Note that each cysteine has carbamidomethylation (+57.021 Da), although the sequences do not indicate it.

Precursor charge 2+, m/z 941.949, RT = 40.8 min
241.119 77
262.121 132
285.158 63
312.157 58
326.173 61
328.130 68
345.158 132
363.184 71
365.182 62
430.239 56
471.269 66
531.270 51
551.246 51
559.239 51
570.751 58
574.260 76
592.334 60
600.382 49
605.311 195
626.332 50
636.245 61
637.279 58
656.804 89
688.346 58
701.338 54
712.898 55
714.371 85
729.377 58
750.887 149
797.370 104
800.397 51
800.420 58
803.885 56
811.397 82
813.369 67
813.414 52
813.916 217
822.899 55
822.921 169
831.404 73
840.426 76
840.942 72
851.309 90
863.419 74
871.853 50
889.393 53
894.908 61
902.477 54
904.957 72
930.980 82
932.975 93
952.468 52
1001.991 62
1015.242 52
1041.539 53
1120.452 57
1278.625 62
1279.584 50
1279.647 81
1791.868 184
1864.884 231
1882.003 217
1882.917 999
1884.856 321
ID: FNTLETTLTHSSGPASYG
How sure: 0.55
Other possibilities: n/a
Neutral mass: 1881.883 Da
What each peak is: y6 551.246, y16^2+ 811.397, b2 +FN 262.121, b16^2+ 822.899, b3-H2O 345.158, b8-H2O 902.477

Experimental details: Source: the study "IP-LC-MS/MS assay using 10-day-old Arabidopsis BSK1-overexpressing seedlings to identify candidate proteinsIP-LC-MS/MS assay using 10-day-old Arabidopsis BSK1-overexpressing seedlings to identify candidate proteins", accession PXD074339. The sample derives from Arabidopsis thaliana. Experimental condition: material: seedlings; time: 10 days; extract: anti-GFP immunoprecipitation. Proteins were digested with trypsin. Acquired on timsTOF Pro with CID.